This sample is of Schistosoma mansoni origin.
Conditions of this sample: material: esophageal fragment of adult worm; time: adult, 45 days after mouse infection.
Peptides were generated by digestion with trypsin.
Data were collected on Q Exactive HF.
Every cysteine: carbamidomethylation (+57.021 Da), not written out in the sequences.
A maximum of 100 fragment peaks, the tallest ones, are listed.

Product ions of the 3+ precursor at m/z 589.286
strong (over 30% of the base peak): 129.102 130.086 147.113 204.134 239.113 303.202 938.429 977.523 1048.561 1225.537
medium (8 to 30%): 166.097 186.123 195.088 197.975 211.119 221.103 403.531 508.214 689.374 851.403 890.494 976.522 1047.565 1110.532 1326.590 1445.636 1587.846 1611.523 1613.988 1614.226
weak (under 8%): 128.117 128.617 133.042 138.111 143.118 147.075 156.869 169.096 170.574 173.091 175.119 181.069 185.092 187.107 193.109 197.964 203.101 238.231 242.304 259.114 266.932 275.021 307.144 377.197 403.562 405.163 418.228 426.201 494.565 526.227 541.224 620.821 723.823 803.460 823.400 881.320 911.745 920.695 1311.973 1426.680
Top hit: HTTADSPGRPNVDDVGK (strong, 90%)
Modified residues: none; Intensity explained: 41%; Bonds covered: 7 of 16; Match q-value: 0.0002
Labelled peaks: 129.102 y1-H2O+; 204.134 y2+; 239.113 b2+; 303.202 y3+; 147.113 y1+; 130.086 y1-NH3+; 186.123 y2-H2O+; 221.103 b2-H2O+; 508.214 b5-H2O+; 1445.636 b14-H2O+; 211.119 a2+; 1426.680 y14+; 526.227 b5+; 187.107 y2-NH3+; 620.821 y12++; 418.228 y4+; 541.224 int(PNVDD); 426.201 int(PNVD)